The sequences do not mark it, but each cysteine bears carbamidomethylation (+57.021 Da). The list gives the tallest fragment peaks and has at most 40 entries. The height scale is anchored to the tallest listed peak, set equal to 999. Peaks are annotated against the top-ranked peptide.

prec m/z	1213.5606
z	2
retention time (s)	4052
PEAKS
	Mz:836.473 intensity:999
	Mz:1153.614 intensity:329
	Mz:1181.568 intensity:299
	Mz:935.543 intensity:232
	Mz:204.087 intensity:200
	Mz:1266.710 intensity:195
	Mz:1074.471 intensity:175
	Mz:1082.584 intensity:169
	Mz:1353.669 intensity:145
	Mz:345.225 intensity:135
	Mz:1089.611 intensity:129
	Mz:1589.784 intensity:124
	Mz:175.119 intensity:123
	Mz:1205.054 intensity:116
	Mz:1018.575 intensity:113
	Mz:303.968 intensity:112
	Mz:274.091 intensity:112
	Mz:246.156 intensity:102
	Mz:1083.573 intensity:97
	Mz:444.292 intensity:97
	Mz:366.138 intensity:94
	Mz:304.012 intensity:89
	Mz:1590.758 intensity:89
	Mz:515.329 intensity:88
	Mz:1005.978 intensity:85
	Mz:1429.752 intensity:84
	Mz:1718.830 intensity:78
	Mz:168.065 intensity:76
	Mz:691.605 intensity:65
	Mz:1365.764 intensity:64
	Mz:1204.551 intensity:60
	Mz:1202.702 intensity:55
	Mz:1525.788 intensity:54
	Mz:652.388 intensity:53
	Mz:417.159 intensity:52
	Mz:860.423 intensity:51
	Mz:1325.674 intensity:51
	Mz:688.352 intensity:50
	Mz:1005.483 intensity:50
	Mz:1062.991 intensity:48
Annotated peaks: 836.473 (y8), 1153.614 (y11), 935.543 (y9), 1266.710 (y12), 1082.584 (y10), 345.225 (y3), 1089.611 (y11-64), 1589.784 (y14), 175.119 (y1), 1205.054 (p-17^2+), 1018.575 (y10-64), 246.156 (y2), 444.292 (y4), 515.329 (y5), 1005.978 (y17^2+ 13C), 1429.752 (y13), 1718.830 (y15), 1365.764 (y13-64), 1204.551 (p-18^2+), 1202.702 (y12-64), 1525.788 (y14-64), 652.388 (y6), 417.159 (b4), 1005.483 (y17^2+), 1062.991 (y18^2+)
Peptide call: SVDDYQECYLAM(ox)VPSHAVVAR
Confidence: near certain, 99%
Modifications: oxidation on M12; Elemental formula: C104H160N28O35S2; Explained intensity: 68%; Cleavages seen: 16 of 20; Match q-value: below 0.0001; Protein: Serotransferrin (TF, Q29443); Protein's organism: Bos taurus; Measured neutral mass: 2425.107 Da

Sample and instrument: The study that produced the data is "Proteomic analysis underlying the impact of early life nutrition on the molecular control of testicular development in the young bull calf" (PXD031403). Sampled organism(s): Bos taurus. Sample details: material: testes parenchyma. The digest was prepared with trypsin. Instrument: Q Exactive; fragmentation: HCD.